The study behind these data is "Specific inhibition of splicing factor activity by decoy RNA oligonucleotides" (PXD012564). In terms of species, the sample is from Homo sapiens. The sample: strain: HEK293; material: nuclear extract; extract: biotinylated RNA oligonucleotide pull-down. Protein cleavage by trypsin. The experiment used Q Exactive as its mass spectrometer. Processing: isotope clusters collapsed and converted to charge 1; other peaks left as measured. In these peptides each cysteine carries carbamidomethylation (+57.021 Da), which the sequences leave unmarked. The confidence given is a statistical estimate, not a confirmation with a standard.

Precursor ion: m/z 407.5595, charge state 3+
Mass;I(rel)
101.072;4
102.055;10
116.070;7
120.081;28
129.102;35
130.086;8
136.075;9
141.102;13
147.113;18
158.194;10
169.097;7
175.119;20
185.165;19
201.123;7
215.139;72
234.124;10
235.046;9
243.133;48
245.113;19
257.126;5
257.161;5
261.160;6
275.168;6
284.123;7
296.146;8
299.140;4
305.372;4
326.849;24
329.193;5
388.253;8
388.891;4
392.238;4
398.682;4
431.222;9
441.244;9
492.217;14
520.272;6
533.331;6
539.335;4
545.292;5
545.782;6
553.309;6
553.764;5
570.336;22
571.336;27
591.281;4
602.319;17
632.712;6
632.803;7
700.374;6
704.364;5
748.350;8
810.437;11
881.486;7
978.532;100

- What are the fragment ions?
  [(147.113, "y_1"), (275.168, "y_2"), (388.253, "y_3"), (810.437, "y_7"), (881.486, "y_8"), (441.244, "y_8(2+)"), (978.532, "y_9"), (326.849, "y_9(3+)"), (243.133, "b_2"), (129.102, "y_1-18"), (130.086, "y_1-17"), (257.161, "y_2-18"), (545.292, "y_10-18(2+)"), (545.782, "y_10-17(2+)"), (215.139, "a_2"), (141.102, "PA-28 internal"), (169.097, "PA internal"), (284.123, "PAD internal"), (492.217, "PADAH internal"), (101.072, "immonium Q"), (102.055, "immonium E")]

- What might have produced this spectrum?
  IEPADAHVLQK
Assignment confidence: 99%
Close rivals: nothing close